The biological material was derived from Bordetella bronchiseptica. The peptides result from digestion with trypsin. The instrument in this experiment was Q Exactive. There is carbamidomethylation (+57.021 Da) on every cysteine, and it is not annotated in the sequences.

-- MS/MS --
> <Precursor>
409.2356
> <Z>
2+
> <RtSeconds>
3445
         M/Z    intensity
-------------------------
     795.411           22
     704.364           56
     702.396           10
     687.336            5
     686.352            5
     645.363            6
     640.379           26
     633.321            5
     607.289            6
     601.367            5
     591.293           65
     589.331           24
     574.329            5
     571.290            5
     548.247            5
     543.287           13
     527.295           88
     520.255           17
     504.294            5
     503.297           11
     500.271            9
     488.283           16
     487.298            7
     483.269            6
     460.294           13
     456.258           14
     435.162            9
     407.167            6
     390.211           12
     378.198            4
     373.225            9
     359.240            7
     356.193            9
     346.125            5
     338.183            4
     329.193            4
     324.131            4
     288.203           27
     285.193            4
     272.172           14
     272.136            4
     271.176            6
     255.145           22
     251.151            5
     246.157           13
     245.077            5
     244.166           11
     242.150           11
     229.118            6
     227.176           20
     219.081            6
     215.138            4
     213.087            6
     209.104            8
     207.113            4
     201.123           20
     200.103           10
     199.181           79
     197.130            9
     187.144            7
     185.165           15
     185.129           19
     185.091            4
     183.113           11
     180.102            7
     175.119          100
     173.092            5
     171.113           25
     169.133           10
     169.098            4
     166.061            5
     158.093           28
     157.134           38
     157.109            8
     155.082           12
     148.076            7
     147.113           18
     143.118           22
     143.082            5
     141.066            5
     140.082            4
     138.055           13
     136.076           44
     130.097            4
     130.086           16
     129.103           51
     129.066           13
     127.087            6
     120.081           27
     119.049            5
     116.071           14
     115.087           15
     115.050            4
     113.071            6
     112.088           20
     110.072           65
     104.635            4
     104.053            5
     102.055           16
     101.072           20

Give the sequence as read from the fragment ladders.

The precursor is at m/z 409.2356, its charge is 2+, and its neutral mass is 816.457 Da.

y-ion ladder, read starting at the C-terminus, from H2O plus a proton (19.018):
y1 175.119: +156.101 = R
y2 272.172: +97.053 = P
y4 520.255: +248.083 = a gap, perhaps M(+15.99) + T
y5 591.293: +71.038 = A
Going from the last y ion to the whole peptide (MH+): 226.17 = perhaps L/I + L/I

Result: [gap 226.17]A[gap 248.083]PR, incomplete where a mass is shown.

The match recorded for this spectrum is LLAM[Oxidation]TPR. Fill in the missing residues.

- LL: calculated 226.168, observed 226.17
- M[Oxidation]T: calculated 248.083, observed 248.083
Whole peptide: calculated 816.453 Da, measured 816.457.

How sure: firm, 99%
Ion assignments: y1 at 175.119, y5-CH4SO at 527.295, a2 at 199.181, y5 at 591.293, y1-NH3 at 158.093, y6-CH4SO at 640.379, y2-NH3 at 255.145, immonium R-NH3 at 112.088, b2 at 227.176, y4 at 520.255, y4-CH4SO at 456.258, y2 at 272.172, y3-NH3 at 356.193, y1-H2O at 157.109, immonium M at 104.053